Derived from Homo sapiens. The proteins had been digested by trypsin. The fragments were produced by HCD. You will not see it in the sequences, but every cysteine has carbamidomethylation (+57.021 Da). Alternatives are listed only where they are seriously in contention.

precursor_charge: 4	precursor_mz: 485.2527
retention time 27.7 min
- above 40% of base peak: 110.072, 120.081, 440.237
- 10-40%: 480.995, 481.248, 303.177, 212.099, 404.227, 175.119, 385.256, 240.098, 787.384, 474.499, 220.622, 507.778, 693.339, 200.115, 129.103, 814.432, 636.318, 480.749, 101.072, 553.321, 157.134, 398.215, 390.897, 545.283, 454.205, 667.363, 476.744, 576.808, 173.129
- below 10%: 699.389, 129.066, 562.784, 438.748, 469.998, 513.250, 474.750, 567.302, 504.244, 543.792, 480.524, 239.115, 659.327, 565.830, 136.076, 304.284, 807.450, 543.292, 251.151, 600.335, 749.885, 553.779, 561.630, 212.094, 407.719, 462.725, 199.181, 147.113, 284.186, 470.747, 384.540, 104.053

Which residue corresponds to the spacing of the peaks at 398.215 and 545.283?
For a gap of 147.068, the match is phenylalanine (F), with residue mass 147.068.

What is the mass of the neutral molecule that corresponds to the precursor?
First m/z − 1.00728, then × 4: 1936.982 Da.

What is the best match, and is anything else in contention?
(carb)-RPTFNQHTVFNLHQR (confidence 99%)

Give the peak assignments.
mz,ion
110.07,Imm-H
120.08,Imm-F
440.24,y3
481.00,prec-17^4
481.25,prec-17^4 13C
303.18,y2
175.12,y1
787.38,b6
220.62,y3^2
507.78,y8^2
693.34,b11^2
200.12,b1
814.43,y6
636.32,b10^2
480.75,prec-18^4
101.07,Imm-Q
553.32,y4
398.22,b3
545.28,b4
667.36,y5
562.78,b9^2
513.25,b8^2
567.30,y9-18^2
504.24,b8-18^2
239.12,internal HT
659.33,b5
251.15,internal LH
749.89,b12^2
553.78,b9-18^2
407.72,y6^2
462.73,b7^2
384.54,y9^3

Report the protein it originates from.
Zinc finger protein 790 (ZNF790, Q6PG37), residues 148 to 162.

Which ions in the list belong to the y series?
y1, y2, y3, y4, y5, y6, y8 and y9.